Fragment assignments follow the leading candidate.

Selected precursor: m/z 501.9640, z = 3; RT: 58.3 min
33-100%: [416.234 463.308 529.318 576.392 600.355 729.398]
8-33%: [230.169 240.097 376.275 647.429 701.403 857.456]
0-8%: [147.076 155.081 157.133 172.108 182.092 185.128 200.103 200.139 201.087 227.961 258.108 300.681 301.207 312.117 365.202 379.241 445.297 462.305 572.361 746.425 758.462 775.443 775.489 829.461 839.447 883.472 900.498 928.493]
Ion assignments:
y(2): 463.31
b(4): 600.36
b(3): 529.32
b(5): 729.40
b(2): 416.23
y(3): 576.39
y(1): 376.28
b(6): 857.46
y(4): 647.43
cleaved tag: 230.17
EQ-H2O internal: 240.10
a(5): 701.40
a(4): 572.36
b(7): 928.49
LA-CO internal: 157.13
AE internal: 201.09
a(6): 829.46
b(1): 301.21
EQ internal: 258.11
QA-CO internal: 172.11
QA internal: 200.10
y(5)-NH3: 758.46
a(7): 900.50
LA internal: 185.13
y(5): 775.49
y(5)-H2O 2+: 379.24
b(6)-H2O: 839.45
y(2)-H2O: 445.30
Possible identities: {"(tmt)-ADLAEQAISK(tmt)": "99%"}
Modified residues: a TMT 6/10/11-plex tag on the N-terminus and a TMT 6/10/11-plex tag on K10
Mass error: -0.6 ppm
Matched intensity: 93%
Bond coverage: 9 of 9
Observed mass: 1502.870 Da
Order not fixed by the main ion series: none

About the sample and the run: The origin of the sample is Drosophila melanogaster. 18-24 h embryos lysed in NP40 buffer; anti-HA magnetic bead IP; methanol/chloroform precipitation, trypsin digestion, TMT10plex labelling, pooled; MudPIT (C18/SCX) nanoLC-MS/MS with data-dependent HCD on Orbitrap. Conditions of this sample: material: embryos; time: 18-24 h after egg laying; extract: anti-HA immunoprecipitation; mixed conditions: BRWD3-HA IP and Oregon-R control IP, 3 replicates each. Cleavage enzyme: trypsin. Mass spectrometer: Orbitrap Fusion. Fragmentation method: HCD.